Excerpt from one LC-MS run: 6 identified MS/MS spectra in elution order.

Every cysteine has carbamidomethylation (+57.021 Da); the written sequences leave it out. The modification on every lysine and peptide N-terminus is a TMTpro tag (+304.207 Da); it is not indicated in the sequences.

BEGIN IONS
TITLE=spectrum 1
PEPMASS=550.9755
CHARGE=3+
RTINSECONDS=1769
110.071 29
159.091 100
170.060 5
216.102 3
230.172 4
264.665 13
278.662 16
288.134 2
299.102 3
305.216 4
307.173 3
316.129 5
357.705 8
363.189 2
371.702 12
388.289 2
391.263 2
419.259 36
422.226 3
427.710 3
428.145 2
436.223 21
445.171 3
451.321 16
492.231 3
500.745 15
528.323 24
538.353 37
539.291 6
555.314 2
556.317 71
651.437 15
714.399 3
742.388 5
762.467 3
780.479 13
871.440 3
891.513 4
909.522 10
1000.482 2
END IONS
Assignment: NHWEELSK
Confidence: firm
Theoretical neutral mass: 1649.9023 Da | Error: +1.5 ppm | Source protein: Microtubule-actin cross-linking factor 1, isoforms 1/2/3/4/5 (MACF1, Q9UPN3) | Species: Homo sapiens
Matched peaks: 110.071 (Imm-H) | 159.091 (Imm-W) | 278.662 (b(2)²⁺) | 288.134 (internal WE-CO) | 305.216 (tag ion) | 316.129 (internal WE) | 363.189 (b(3)-NH3²⁺) | 371.702 (b(3)²⁺) | 391.263 (a(1)) | 419.259 (b(1)) | 427.710 (b(4)-NH3²⁺) | 436.223 (b(4)²⁺) | 445.171 (internal WEE) | 451.321 (y(1)) | 492.231 (b(5)-NH3²⁺) | 500.745 (b(5)²⁺) | 528.323 (a(2)) | 538.353 (y(2)) | 539.291 (b(2)-NH3) | 556.317 (b(2)) | 651.437 (y(3)) | 714.399 (a(3)) | 762.467 (y(4)-H2O) | 780.479 (y(4)) | 871.440 (b(4)) | 891.513 (y(5)-H2O) | 909.522 (y(5)) | 1000.482 (b(5))

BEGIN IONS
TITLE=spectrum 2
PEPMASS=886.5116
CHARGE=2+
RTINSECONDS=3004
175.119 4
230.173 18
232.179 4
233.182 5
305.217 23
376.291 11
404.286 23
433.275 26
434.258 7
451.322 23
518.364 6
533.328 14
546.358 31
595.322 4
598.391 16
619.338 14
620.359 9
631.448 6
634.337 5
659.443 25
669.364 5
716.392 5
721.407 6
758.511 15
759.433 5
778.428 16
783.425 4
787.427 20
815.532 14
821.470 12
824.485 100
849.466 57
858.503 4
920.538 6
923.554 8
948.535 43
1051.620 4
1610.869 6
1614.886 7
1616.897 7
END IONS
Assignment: VESTGAVPEFK
Confidence: firm
Theoretical neutral mass: 1771.0013 Da | Error: +4.1 ppm | Source protein: Hydroxysteroid dehydrogenase-like protein 2 (HSDL2, Q6YN16) | Species: Homo sapiens
Matched peaks: 305.217 (tag ion) | 376.291 (a(1)) | 404.286 (b(1)) | 451.322 (y(1)) | 533.328 (b(2)) | 598.391 (y(2)) | 620.359 (b(3)) | 721.407 (b(4)) | 778.428 (b(5)) | 821.470 (a(6)) | 824.485 (y(4)) | 849.466 (b(6)) | 920.538 (a(7)) | 923.554 (y(5)) | 948.535 (b(7)) | 1051.620 (y(7))

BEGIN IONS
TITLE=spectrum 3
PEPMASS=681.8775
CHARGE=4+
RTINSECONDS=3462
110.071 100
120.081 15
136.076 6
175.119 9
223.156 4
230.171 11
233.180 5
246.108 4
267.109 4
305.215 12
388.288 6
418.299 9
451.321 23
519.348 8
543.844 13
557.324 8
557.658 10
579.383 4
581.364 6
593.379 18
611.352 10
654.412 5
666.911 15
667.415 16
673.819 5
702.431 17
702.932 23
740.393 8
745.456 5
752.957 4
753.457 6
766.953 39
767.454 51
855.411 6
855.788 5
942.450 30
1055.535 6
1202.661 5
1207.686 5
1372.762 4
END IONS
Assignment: TFKTVFAEHISDECK
Confidence: firm
Theoretical neutral mass: 2723.4774 Da | Error: +1.3 ppm | Source protein: Large ribosomal subunit protein uL3 (RPL3, P39023) | Species: Homo sapiens
Matched peaks: 110.071 (Imm-H) | 120.081 (Imm-F) | 267.109 (internal EH) | 305.215 (tag ion) | 451.321 (y(1)) | 543.844 (b(4)²⁺) | 557.324 (b(9)³⁺) | 557.658 (b(9)³⁺ 13C) | 593.379 (b(5)²⁺) | 611.352 (y(2)) | 666.911 (b(6)²⁺) | 667.415 (b(6)²⁺ 13C) | 702.431 (b(7)²⁺) | 702.932 (b(7)²⁺ 13C) | 740.393 (y(3)) | 766.953 (b(8)²⁺) | 767.454 (b(8)²⁺ 13C) | 942.450 (y(5)) | 1055.535 (y(6))

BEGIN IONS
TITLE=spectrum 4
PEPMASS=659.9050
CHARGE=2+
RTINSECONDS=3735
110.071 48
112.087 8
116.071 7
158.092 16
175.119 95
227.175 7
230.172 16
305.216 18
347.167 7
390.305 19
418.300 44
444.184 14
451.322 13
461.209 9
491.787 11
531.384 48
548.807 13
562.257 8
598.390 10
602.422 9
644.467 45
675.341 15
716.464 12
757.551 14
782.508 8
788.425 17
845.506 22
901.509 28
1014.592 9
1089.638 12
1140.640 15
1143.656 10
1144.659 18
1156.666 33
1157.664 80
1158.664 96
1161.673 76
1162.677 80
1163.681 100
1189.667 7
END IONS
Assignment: LLLLTNGDR
Confidence: firm
Theoretical neutral mass: 1317.7941 Da | Error: +1.0 ppm | Source protein: N-acylneuraminate-9-phosphatase (NANP, Q8TBE9) | Species: Homo sapiens
Matched peaks: 112.087 (Imm-R-NH3) | 158.092 (y(1)-NH3) | 175.119 (y(1)) | 305.216 (tag ion) | 347.167 (y(3)) | 390.305 (a(1)) | 418.300 (b(1)) | 444.184 (y(4)-NH3) | 461.209 (y(4)) | 531.384 (b(2)) | 562.257 (y(5)) | 644.467 (b(3)) | 675.341 (y(6)) | 757.551 (b(4)) | 788.425 (y(7)) | 901.509 (y(8))

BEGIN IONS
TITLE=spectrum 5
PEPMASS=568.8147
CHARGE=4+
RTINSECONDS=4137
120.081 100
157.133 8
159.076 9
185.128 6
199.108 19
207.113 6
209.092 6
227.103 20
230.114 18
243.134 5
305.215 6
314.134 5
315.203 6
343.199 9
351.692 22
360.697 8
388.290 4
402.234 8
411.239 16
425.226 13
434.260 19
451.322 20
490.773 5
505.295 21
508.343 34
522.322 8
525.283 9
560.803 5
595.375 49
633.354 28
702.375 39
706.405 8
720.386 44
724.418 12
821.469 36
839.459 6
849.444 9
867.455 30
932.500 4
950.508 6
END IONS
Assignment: EAQSFISAAIEPESGK
Confidence: firm
Theoretical neutral mass: 2271.2244 Da | Error: +2.3 ppm | Source protein: Splicing regulatory glutamine/lysine-rich protein 1 (SREK1, Q8WXA9) | Species: Homo sapiens
Matched peaks: 120.081 (Imm-F) | 157.133 (internal AI-CO) | 159.076 (internal SA) | 185.128 (internal AI) | 199.108 (internal EP-CO) | 209.092 (internal EP-H2O) | 227.103 (internal EP) | 230.114 (internal SAA) | 243.134 (internal IE) | 305.215 (tag ion) | 314.134 (internal PES) | 343.199 (internal ISAA) | 402.234 (y(5)-H2O²⁺) | 411.239 (y(5)²⁺) | 434.260 (b(1)) | 451.322 (y(1)) | 505.295 (b(2)) | 508.343 (y(2)) | 595.375 (y(3)) | 633.354 (b(3)) | 702.375 (b(4)-H2O) | 706.405 (y(4)-H2O) | 720.386 (b(4)) | 724.418 (y(4)) | 821.469 (y(5)) | 839.459 (a(5)) | 849.444 (b(5)-H2O) | 867.455 (b(5)) | 932.500 (y(6)-H2O) | 950.508 (y(6))

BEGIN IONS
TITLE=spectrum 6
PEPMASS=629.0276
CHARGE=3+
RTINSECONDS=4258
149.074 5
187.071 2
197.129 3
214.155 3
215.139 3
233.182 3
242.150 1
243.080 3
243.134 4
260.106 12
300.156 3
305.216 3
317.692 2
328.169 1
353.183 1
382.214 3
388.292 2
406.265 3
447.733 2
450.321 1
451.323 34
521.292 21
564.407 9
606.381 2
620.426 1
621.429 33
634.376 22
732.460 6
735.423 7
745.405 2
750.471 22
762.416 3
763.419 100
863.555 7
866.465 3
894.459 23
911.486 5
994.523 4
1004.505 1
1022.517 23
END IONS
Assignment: TDLEMQIEGLK
Confidence: firm
Theoretical neutral mass: 1884.0523 Da | Error: +4.6 ppm
Matched peaks: 187.071 (internal EG) | 214.155 (internal QI-CO) | 215.139 (internal LE-CO) | 242.150 (internal QI) | 243.134 (internal LE) | 260.106 (internal MQ) | 300.156 (internal IEG) | 305.216 (tag ion) | 406.265 (b(1)) | 451.323 (y(1)) | 521.292 (b(2)) | 564.407 (y(2)) | 606.381 (a(3)) | 621.429 (y(3)) | 634.376 (b(3)) | 732.460 (y(4)-H2O) | 735.423 (a(4)) | 745.405 (b(4)-H2O) | 750.471 (y(4)) | 763.419 (b(4)) | 863.555 (y(5)) | 866.465 (a(5)) | 894.459 (b(5)) | 994.523 (a(6)) | 1004.505 (b(6)-H2O) | 1022.517 (b(6))

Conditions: Sample from Homo sapiens. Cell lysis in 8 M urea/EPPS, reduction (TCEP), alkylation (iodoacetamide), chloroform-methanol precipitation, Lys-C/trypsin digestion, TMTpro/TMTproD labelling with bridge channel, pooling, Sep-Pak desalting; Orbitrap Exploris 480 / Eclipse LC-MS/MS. Conditions of this sample: material: cells. The proteins underwent trypsin digestion. Fragmentation type: HCD.